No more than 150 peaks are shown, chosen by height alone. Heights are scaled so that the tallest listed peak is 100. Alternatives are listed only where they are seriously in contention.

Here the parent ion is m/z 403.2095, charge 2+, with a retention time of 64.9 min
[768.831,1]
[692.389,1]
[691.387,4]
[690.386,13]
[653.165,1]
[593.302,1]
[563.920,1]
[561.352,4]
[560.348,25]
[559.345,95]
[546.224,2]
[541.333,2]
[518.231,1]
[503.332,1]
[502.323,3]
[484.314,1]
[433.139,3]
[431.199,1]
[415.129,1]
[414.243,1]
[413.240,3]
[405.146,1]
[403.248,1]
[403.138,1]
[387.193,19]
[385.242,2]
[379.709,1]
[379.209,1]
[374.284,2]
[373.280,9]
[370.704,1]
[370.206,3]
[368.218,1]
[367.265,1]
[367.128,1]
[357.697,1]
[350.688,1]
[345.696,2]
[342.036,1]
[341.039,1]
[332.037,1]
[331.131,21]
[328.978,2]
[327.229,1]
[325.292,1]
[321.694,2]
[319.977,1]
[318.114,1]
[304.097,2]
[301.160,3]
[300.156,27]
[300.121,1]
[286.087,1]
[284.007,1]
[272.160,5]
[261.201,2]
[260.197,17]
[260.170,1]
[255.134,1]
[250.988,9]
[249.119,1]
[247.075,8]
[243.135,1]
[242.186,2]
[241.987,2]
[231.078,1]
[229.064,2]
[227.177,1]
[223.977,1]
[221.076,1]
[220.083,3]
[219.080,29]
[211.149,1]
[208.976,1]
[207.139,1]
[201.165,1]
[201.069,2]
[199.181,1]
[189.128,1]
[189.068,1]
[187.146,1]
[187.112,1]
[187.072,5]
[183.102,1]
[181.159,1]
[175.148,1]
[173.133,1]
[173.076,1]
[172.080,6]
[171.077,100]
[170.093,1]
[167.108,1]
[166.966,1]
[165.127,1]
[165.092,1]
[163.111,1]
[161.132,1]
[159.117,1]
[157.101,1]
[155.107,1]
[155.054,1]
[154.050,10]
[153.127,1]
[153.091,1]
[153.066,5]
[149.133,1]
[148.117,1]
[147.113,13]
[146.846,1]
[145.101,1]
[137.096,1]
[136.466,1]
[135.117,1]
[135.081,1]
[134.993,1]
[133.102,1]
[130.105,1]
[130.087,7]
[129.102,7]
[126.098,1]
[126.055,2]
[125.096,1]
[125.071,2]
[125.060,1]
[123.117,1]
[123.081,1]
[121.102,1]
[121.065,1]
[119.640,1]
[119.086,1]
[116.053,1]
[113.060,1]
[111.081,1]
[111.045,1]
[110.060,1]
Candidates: {"N[Deamidated]MGEILK": "almost certain, 99%"}
PTMs: deamidation on N1
Calculated mass: 804.4051 Da
Precursor error: -0.9 ppm
Explained intensity: 56%
Backbone bonds with an ion: 6 of 6
Measured neutral mass: 804.404 Da
Peaks accounted for:
| m/z | ion |
|---|---|
| 129.10 | y1-H2O |
| 130.09 | y1-NH3 |
| 130.11 | y1-H2O iso1 |
| 147.11 | y1 |
| 148.12 | y1 iso1 |
| 187.07 | int GE |
| 189.07 | int MG |
| 199.18 | int IL-CO |
| 219.08 | a2 |
| 220.08 | a2 iso1 |
| 227.18 | int IL |
| 229.06 | b2-H2O |
| 242.19 | y2-H2O |
| 243.14 | int EI |
| 247.08 | b2 |
| 260.20 | y2 |
| 261.20 | y2 iso1 |
| 286.09 | b3-H2O |
| 300.16 | int GEI |
| 301.16 | int GEI iso1 |
| 304.10 | b3 |
| 318.11 | int MGE |
| 345.70 | y6^2 |
| 373.28 | y3 |
| 374.28 | y3 iso1 |
| 405.15 | a4 |
| 413.24 | int GEIL |
| 414.24 | int GEIL iso1 |
| 415.13 | b4-H2O |
| 431.20 | int MGEI |
| 433.14 | b4 |
| 484.31 | y4-H2O |
| 502.32 | y4 |
| 518.23 | a5 |
| 541.33 | y5-H2O |
| 546.22 | b5 |
| 559.35 | y5 |
| 560.35 | y5 iso1 |
| 561.35 | y5 iso2 |
| 690.39 | y6 |
| 691.39 | y6 iso1 |
| 692.39 | y6 iso2 |

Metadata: In terms of species, the sample is from Homo sapiens. The sample was digested using trypsin. The technique used to fragment the peptides was HCD.